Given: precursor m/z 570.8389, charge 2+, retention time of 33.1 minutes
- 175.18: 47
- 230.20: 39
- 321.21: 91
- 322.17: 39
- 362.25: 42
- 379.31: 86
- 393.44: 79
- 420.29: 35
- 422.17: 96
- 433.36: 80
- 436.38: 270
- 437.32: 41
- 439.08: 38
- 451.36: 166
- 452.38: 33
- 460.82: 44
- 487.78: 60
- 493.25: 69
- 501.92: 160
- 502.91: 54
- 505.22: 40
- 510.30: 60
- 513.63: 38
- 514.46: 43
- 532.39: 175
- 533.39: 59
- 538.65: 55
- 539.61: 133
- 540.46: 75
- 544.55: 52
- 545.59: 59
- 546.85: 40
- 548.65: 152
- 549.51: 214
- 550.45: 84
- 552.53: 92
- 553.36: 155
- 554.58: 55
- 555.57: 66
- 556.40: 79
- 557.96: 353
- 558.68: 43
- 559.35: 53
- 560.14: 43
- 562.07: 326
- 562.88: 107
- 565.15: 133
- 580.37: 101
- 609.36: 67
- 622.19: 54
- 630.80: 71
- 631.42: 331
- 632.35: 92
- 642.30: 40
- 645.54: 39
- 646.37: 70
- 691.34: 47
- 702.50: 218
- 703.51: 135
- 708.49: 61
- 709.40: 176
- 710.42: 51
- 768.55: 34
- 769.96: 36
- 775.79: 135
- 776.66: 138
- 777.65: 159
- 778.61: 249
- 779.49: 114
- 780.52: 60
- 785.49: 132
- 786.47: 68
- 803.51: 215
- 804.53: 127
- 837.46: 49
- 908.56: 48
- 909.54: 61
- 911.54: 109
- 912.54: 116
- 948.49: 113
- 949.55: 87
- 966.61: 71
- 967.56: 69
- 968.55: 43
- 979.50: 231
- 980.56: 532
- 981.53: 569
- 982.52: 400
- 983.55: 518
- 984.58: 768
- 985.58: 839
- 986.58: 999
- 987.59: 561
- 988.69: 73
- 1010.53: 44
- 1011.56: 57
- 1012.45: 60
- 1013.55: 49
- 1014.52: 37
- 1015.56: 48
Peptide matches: {"[+304.2071]-GAVVATYR": "probable, 90%"}
Monoisotopic mass: 1139.6623 Da | Precursor error: +0.8 ppm | Intensity explained: 19% | Source protein: Deaminated glutathione amidase (NIT1, Q86X76) | Location: 153-160 | Organism: Homo sapiens | Neutral mass: 1139.663 Da | Residues whose order the peaks leave open: none
Fragment assignments: y1 at 175.18 | y4 at 510.30 | y5 at 609.36 | y6 at 708.49 | b1 at 362.25 | b2 at 433.36 | b3 at 532.39 | b4 at 631.42 | b5 at 702.50 | b6 at 803.51 | b7 at 966.61 | y2-NH3 at 321.21 | y3-NH3 at 422.17 | y4-NH3 at 493.25 | b3-H2O at 514.46 | b6-H2O at 785.49 | b7-H2O at 948.49 | prec-H2O^2+ at 562.07 | b3 iso1 at 533.39 | b4 iso1 at 632.35 | b6-H2O iso1 at 786.47 | b6 iso1 at 804.53 | b7-H2O iso1 at 949.55

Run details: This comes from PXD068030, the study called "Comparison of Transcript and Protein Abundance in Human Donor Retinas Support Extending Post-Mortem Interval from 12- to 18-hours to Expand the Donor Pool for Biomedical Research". Organism: Homo sapiens. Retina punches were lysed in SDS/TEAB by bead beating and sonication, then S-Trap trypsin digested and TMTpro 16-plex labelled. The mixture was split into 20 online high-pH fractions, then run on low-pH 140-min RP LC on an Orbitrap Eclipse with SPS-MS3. Experimental condition: material: retina (macular punch inferior to fovea); mixed in multiplex: post-mortem interval 12 h and 18 h, 7 donors; fraction: high pH fraction 22% acetonitrile. The sample was digested using trypsin. Spectra were recorded on Orbitrap Eclipse using CID fragmentation. Fragment tolerance: 0.5 m/z.